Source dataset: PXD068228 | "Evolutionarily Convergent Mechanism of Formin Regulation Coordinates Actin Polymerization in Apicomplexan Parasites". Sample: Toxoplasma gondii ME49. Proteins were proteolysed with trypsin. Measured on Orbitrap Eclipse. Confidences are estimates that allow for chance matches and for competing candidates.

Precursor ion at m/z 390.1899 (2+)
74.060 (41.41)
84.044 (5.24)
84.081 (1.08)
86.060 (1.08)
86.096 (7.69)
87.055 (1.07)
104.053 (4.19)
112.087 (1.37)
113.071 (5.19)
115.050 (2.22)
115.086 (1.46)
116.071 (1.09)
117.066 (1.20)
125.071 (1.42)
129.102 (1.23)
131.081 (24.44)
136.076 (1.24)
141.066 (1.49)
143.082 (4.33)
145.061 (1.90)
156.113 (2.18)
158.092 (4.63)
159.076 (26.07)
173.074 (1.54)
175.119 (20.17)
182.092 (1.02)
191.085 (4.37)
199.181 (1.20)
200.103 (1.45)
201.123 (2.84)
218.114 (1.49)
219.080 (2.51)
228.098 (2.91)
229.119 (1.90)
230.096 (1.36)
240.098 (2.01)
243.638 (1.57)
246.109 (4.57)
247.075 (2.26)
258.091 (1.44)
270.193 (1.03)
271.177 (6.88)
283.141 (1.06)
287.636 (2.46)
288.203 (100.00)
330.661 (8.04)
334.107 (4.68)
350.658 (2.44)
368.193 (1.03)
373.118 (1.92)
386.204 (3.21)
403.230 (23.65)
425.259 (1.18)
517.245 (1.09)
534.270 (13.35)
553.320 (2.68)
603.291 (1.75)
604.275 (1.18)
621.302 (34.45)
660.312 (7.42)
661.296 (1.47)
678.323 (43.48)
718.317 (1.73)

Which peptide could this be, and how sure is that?
TGSMDLR, 0.99

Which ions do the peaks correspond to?
a1 (74.06), L/I immonium (86.10), M immonium (104.05), R-NH3 immonium (112.09), int GS-CO (117.07), a2 (131.08), b2-H2O (141.07), int GS (145.06), y1-NH3 (158.09), b2 (159.08), y1 (175.12), int SM-CO (191.09), int DL-CO (201.12), a3 (218.11), int SM (219.08), b3-H2O (228.10), int DL (229.12), b3 (246.11), int MD (247.08), y2-H2O (270.19), y2-NH3 (271.18), y2 (288.20), y6-H2O^2 (330.66), int SMD (334.11), y3-NH3 (386.20), y3 (403.23), y4-NH3 (517.25), y4 (534.27), y5-H2O (603.29), y5-NH3 (604.28), y5 (621.30), y6-H2O (660.31), y6-NH3 (661.30), y6 (678.32)

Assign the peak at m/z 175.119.
The identity of the m/z 175.119 peak is y1: the last residue (R), charge 1+.

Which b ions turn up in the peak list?
b2 and b3.

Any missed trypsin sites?
No missed sites.

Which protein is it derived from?
Myosin-A (O00934), residues 215 to 221 (shared; other genes: 1).